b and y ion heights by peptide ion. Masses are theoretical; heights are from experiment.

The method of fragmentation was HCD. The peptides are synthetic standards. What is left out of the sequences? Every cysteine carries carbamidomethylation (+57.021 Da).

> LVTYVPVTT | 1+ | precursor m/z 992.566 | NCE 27
120.066  1 <y_1>
213.160  6 <b_2>
221.113  12 <y_2>
314.207  13 <b_3>
320.182  1 <y_3>
417.234  100 <y_4>
477.271  54 <b_4>
516.303  9 <y_5>
576.339  26 <b_5>
673.392  4 <b_6>
679.366  1 <y_6>
772.460  2 <b_7>
780.414  1 <y_7>
873.508  1 <b_8>

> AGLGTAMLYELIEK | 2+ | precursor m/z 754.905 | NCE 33
129.066  6 <b_2>
147.113  19 <y_1>
242.150  22 <b_3>
276.155  39 <y_2>
299.171  19 <b_4>
389.239  38 <y_3>
400.219  12 <b_5>
471.256  10 <b_6>
502.324  43 <y_4>
519.781  2 <y_8++>
602.297  6 <b_7>
631.366  36 <y_5>
690.876  1 <y_12++>
715.381  4 <b_8>
719.387  2 <y_13++>
794.429  94 <y_6>
878.444  1 <b_9>
907.513  80 <y_7>
1007.487  3 <b_10>
1038.554  100 <y_8>
1109.591  83 <y_9>
1120.571  2 <b_11>
1210.639  34 <y_10>
1233.655  1 <b_12>
1267.660  72 <y_11>
1380.744  2 <y_12>
1437.766  1 <y_13>

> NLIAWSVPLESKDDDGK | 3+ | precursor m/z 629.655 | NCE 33
147.113  2 <y_1>
204.134  22 <y_2>
228.134  48 <b_2>
319.161  5 <y_3>
341.218  32 <b_3>
382.675  1 <y_7++>
412.255  4 <b_4>
434.188  4 <y_4>
503.738  2 <y_9++>
549.215  6 <y_5>
552.264  47 <y_10++>
598.335  1 <b_5>
601.799  8 <y_11++>
645.315  5 <y_12++>
677.310  5 <y_6>
738.354  9 <y_13++>
764.342  15 <y_7>
773.873  7 <y_14++>
830.415  2 <y_15++>
893.385  11 <y_8>
1006.469  7 <y_9>
1103.521  100 <y_10>
1202.590  6 <y_11>
1289.622  10 <y_12>

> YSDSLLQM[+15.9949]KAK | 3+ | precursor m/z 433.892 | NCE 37
147.113  65 <y_1>
218.150  76 <y_2>
251.103  37 <b_2>
311.173  11 <y_5++>
346.245  71 <y_3>
366.130  13 <b_3>
367.715  26 <y_6++>
424.257  10 <y_7++>
453.162  17 <b_4>
467.773  11 <y_8++>
493.280  73 <y_4>
568.803  6 <y_10++>
621.339  67 <y_5>
734.423  100 <y_6>
847.507  15 <y_7>
934.539  14 <y_8>

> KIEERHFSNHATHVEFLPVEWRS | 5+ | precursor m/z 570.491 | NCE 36
106.050  12 <y_1>
242.186  4 <b_2>
262.151  6 <y_2>
328.690  1 <b_5++>
371.229  1 <b_3>
387.201  41 <y_6++>
397.219  2 <b_6++>
443.743  1 <y_7++>
448.230  50 <y_3>
470.754  3 <b_7++>
484.244  3 <b_12+++>
500.593  2 <y_12+++>
514.270  2 <b_8++>
529.931  33 <b_13+++>
562.953  16 <b_14+++>
571.291  46 <b_9++>
577.273  75 <y_4>
605.968  100 <b_15+++>
639.821  8 <b_10++>
654.990  39 <b_16+++>
675.339  10 <b_11++>
676.341  33 <y_5>
692.685  2 <b_17+++>
725.863  14 <b_12++>
773.394  50 <y_6>
794.392  19 <b_13++>
843.927  6 <b_14++>
908.448  15 <b_15++>
981.982  5 <b_16++>
1038.524  2 <b_17++>

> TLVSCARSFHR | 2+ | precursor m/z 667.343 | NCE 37
175.119  100 <y_1>
215.139  65 <b_2>
312.178  6 <y_2>
314.207  8 <b_3>
387.212  3 <y_6++>
459.246  5 <y_3>
546.278  15 <y_4>
616.819  4 <y_10++>
788.408  5 <b_7>
1020.479  4 <y_8>
1022.509  9 <b_9>
1159.568  23 <b_10>

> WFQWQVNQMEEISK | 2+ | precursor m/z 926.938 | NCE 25
147.113  8 <y_1>
234.145  30 <y_2>
334.155  34 <b_2>
347.229  16 <y_3>
462.214  62 <b_3>
476.271  18 <y_4>
605.314  10 <y_5>
648.293  19 <b_4>
696.335  9 <y_11++>
736.355  20 <y_6>
760.364  32 <y_12++>
776.352  18 <b_5>
833.898  10 <y_13++>
864.413  16 <y_7>
875.420  18 <b_6>
978.456  92 <y_8>
989.463  3 <b_7>
1077.525  70 <y_9>
1205.583  79 <y_10>
1391.662  100 <y_11>
1519.721  30 <y_12>
1619.731  4 <b_12>

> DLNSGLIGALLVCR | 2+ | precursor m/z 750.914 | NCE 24
175.119  2 <y_1>
229.118  5 <b_2>
335.150  14 <y_2>
343.161  7 <b_3>
430.193  6 <b_4>
434.218  16 <y_3>
451.268  1 <y_8++>
487.215  8 <b_5>
536.321  1 <y_10++>
547.302  16 <y_4>
600.299  26 <b_6>
636.858  5 <y_12++>
660.386  15 <y_5>
693.400  1 <y_13++>
713.383  15 <b_7>
731.423  13 <y_6>
770.404  3 <b_8>
788.445  100 <y_7>
841.441  6 <b_9>
901.529  54 <y_8>
954.525  6 <b_10>
1014.613  10 <y_9>
1067.609  4 <b_11>
1071.634  16 <y_10>
1158.666  12 <y_11>
1166.678  2 <b_12>
1272.709  3 <y_12>
1326.709  1 <b_13>

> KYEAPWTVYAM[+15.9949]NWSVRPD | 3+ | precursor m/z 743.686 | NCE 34
134.045  13 <y_1>
231.098  40 <y_2>
292.166  5 <b_2>
380.193  4 <y_6++>
387.199  49 <y_3>
421.208  9 <b_3>
438.716  6 <b_7++>
486.267  26 <y_4>
492.245  27 <b_4>
569.782  4 <b_9++>
573.299  100 <y_5>
589.298  9 <b_5>
605.301  3 <b_10++>
759.378  38 <y_6>
775.377  16 <b_6>
873.421  46 <y_7>
876.425  28 <b_7>
975.493  40 <b_8>
1020.457  15 <y_8>
1091.494  12 <y_9>
1138.557  8 <b_9>
1254.557  10 <y_10>